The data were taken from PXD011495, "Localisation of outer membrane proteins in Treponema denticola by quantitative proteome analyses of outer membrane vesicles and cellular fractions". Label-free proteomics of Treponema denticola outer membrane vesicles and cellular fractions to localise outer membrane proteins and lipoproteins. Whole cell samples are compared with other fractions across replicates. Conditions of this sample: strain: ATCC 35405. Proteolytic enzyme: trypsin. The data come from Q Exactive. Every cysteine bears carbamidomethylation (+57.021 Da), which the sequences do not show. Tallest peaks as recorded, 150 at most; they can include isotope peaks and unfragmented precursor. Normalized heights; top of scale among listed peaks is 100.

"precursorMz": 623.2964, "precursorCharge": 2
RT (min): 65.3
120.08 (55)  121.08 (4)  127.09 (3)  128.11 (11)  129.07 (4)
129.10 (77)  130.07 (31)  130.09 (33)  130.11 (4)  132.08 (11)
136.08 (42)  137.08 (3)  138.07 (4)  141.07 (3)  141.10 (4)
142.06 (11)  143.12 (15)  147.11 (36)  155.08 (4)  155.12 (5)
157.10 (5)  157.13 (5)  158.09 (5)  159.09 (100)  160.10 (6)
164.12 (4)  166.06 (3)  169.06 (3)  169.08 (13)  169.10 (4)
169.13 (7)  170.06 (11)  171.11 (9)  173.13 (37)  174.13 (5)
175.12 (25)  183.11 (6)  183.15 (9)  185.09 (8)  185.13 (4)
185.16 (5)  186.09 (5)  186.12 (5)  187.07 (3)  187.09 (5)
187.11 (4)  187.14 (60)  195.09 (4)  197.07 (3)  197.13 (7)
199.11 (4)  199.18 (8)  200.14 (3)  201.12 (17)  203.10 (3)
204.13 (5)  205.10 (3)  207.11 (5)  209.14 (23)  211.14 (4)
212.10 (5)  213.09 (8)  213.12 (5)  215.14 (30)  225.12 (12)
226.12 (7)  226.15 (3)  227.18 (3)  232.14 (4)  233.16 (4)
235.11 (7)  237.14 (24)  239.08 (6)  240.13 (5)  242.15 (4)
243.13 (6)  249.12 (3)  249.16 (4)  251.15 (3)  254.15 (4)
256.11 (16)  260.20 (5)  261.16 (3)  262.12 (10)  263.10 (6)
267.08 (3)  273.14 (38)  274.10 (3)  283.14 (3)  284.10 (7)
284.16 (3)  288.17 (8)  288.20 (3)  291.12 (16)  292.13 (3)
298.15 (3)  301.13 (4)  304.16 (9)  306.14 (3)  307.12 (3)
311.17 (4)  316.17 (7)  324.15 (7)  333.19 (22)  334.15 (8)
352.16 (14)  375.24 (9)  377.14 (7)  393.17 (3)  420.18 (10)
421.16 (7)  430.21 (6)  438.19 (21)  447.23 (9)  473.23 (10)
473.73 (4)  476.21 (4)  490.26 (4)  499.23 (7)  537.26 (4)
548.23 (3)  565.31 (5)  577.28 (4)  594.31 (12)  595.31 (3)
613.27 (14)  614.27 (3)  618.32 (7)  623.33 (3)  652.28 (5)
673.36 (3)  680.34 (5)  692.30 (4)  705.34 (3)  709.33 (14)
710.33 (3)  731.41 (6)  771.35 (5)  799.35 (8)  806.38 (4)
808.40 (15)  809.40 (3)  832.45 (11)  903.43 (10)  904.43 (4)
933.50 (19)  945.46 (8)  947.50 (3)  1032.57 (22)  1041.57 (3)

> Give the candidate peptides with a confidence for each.
NWHVDFNWK
Conf.: 99%
Other contenders: none

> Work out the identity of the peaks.
immonium W 159.09
y(1)-H2O 129.10
immonium F 120.08
a(2) 273.14
y(1) 147.11
y(1)-NH3 130.09
y(2) 333.19
b(3) 438.19
y(6) 808.40
internal HVD 352.16
y(5) 709.33
y(4) 594.31
y(7)^2+ 473.23
b(3)-H2O 420.18
y(3) 447.23
y(7) 945.46
b(6) 799.35
internal DFN 377.14
internal HVDF 499.23
b(2)-NH3 284.10
b(3)-NH3 421.16
y(2)-NH3 316.17
immonium W M+1 160.10
y(3)-NH3 430.21
b(5) 652.28
a(6) 771.35
b(2) 301.13
b(4) 537.26
y(4)-NH3 577.28
y(1)-H2O M+1 130.11
y(5)-NH3 692.30
internal VDFN 476.21
immonium F M+1 121.08
y(7)^2+ M+1 473.73
y(5) M+1 710.33
y(4) M+1 595.31
y(6) M+1 809.40
Apparently also in the isolation window: TIVTTLQDSIR [z=2] - y(1) 175.12, b(2) 215.14, y(2) 288.20, y(3) 375.24, y(4) 490.26, y(5) 618.32, y(6) 731.41, y(7) 832.45, y(8) 933.50, y(9) 1032.57